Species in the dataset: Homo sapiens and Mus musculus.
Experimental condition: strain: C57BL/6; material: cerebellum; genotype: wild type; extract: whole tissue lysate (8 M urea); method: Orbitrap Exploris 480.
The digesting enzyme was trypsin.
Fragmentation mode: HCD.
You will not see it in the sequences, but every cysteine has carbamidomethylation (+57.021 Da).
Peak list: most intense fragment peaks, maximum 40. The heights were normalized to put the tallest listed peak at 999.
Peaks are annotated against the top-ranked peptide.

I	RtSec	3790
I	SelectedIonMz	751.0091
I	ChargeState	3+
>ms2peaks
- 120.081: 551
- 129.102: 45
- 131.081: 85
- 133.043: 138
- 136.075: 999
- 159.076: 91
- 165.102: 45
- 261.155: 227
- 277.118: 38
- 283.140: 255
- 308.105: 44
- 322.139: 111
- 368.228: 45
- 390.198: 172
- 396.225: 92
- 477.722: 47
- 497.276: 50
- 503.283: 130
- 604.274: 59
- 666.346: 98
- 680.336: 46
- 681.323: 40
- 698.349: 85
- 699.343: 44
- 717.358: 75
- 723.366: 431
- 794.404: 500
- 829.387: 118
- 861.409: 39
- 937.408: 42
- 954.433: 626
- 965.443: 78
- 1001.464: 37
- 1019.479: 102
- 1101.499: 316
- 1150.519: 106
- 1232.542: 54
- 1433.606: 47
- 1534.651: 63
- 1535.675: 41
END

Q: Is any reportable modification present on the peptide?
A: None to report.

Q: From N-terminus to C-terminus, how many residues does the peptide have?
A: 21 residues.

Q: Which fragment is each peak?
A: 261.16 = y3+ +GGK, 131.08 = y3++, 390.20 = y4+ +E, 503.28 = y5+ +L, 666.35 = y6+ +Y, 723.37 = y7+ +G, 794.40 = y8+ +A, 954.43 = y9+ +C, 477.72 = y9++, 1101.50 = y10+ +F, 1232.54 = y11+ +M, 1433.61 = y13+ +SN, 1534.65 = y14+ +T, 965.44 = y18++, 159.08 = b2+ +SA, 322.14 = b3+ +Y, 604.27 = b6+ +PGQ, 717.36 = b7+ +I, 1019.48 = b10+ +TSN, 1150.52 = b11+ +M, 129.10 = y1-H2O+, 937.41 = y9-NH3+, 699.34 = b7-H2O+, 1001.46 = b10-H2O+, 283.14 = int. PGQ, 308.11 = int. FC, 396.23 = int. PGQI, 120.08 = F immonium, 133.04 = C(cam) immonium, 136.08 = Y immonium

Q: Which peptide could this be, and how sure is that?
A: SAYPGQITSNMFCAGYLEGGK (very high)

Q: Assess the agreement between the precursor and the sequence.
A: The deviation from the calculated m/z of 751.0101 is -1.4 ppm.

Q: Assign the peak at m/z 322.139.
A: Peak at m/z 322.139, assigned b3+: the first 3 residues (SAY), charge 1+.

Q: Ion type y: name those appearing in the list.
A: y3, y4, y5, y6, y7, y8, y9, y10, y11, y13, y14 and y18.

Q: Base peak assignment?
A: Assignment for m/z 136.075: Y immonium, i.e. the immonium ion of tyrosine.